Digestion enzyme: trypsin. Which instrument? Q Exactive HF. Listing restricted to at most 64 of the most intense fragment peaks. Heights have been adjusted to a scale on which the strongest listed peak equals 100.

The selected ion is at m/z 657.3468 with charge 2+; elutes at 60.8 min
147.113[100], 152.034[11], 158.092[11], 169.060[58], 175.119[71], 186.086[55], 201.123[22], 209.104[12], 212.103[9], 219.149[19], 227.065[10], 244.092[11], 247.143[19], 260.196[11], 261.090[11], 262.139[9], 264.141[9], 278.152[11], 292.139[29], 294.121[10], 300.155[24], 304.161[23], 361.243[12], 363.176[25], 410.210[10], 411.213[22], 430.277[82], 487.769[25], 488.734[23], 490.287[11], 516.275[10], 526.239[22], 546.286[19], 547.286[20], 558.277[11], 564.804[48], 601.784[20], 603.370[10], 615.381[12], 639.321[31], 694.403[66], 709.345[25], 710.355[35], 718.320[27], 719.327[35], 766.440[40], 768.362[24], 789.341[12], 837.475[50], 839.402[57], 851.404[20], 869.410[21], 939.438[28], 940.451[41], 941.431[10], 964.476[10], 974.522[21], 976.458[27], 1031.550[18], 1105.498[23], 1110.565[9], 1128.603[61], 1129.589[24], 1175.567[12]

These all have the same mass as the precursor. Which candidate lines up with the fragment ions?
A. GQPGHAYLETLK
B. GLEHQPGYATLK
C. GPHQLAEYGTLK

A, that is, GQPGHAYLETLK. In terms of matched b and y ions, the counts are 14 for A, 4 for B and 4 for C.

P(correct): 99%
Matched peaks: 147.11 is y1 +K, 260.20 is y2 +L, 361.24 is y3 +T, 490.29 is y4 +E, 603.37 is y5 +L, 766.44 is y6 +Y, 837.48 is y7 +A, 974.52 is y8 +H, 487.77 is y8++, 1031.55 is y9 +G, 516.28 is y9++, 1128.60 is y10 +P, 564.80 is y10++, 186.09 is b2 +GQ, 169.06 is b2-NH3, 158.09 is a2, 292.14 is PGH internal, 363.18 is PGHA internal, 526.24 is PGHAY internal, 639.32 is PGHAYL internal